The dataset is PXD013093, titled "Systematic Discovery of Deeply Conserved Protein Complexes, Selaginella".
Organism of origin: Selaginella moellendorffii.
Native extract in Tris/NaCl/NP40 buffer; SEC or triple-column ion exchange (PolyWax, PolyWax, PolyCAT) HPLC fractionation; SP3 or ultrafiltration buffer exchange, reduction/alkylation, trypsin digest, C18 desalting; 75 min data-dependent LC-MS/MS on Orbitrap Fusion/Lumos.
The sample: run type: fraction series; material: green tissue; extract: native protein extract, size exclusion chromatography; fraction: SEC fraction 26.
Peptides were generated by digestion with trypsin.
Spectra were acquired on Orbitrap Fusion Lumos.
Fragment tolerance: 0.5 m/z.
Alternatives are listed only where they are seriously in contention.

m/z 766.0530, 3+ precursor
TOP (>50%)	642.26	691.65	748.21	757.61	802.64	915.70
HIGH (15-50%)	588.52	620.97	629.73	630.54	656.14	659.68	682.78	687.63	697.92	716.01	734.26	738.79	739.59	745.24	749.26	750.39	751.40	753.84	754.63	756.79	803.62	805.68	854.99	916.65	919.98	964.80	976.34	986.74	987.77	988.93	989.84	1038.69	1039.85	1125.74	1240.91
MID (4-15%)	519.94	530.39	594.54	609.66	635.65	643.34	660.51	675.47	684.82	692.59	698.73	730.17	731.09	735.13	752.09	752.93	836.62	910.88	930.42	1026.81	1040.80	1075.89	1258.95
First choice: IMVHQPM[+15.9949]GGASGQAIDVEIQAK, probability 0.65 or IM[+15.9949]VHQPMGGASGQAIDVEIQAK, probability 0.35
Localization is not certain.
Source protein: ATP-dependent Clp protease proteolytic subunit (SELMODRAFT_233821, D8SEU7) | Protein positions: 100-121 | Taxon: Selaginella moellendorffii
Identified fragments for the leading candidate:
588.52	y5
687.63	y6
802.64	y7
915.70	y8
986.74	y9
629.73	y12++
1026.81	y20++
1038.69	b10
519.94	b10++
1125.74	b11
656.14	b13++
691.65	b14++
748.21	b15++
805.68	b16++
976.34	b19++
1075.89	b21++
803.62	y7 iso1
916.65	y8 iso1
987.77	y9 iso1